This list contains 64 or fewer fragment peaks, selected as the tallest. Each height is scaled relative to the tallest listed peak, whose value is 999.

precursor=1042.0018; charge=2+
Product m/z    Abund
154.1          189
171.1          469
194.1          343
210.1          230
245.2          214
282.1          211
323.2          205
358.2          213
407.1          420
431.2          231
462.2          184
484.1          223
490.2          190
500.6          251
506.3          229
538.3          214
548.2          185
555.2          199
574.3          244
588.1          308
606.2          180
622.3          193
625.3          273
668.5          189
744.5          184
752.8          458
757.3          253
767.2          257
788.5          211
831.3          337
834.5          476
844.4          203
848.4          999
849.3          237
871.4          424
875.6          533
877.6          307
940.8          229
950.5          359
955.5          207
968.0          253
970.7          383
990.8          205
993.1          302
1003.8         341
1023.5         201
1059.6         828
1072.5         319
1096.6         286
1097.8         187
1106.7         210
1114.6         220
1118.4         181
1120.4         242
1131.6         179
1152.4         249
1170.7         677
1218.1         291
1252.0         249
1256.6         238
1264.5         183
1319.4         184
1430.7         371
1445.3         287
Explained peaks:
848.4  y7
407.1  b3
1120.4  b10
849.3  y7 13C
538.3  b4
1131.6  y10
Assignment: YGWMVEVSPADPSFQNKK
Posterior probability: 90%
Other candidates: -
Chemical formula: C95H139N23O28S; Calculated mass: 2081.9881 Da; Precursor mass error: +0.5 ppm; Matched intensity: 12%; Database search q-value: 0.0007; Source protein: Twin-arginine translocation pathway signal (Tery_3845, Q10XY7)

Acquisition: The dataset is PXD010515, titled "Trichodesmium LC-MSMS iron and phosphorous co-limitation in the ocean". The sample was sourced from Trichodesmium erythraeum IMS101. The proteins were cleaved with trypsin. The experiment used Orbitrap Fusion as its mass spectrometer. Low-resolution MS/MS; allow 0.5 m/z on fragment masses.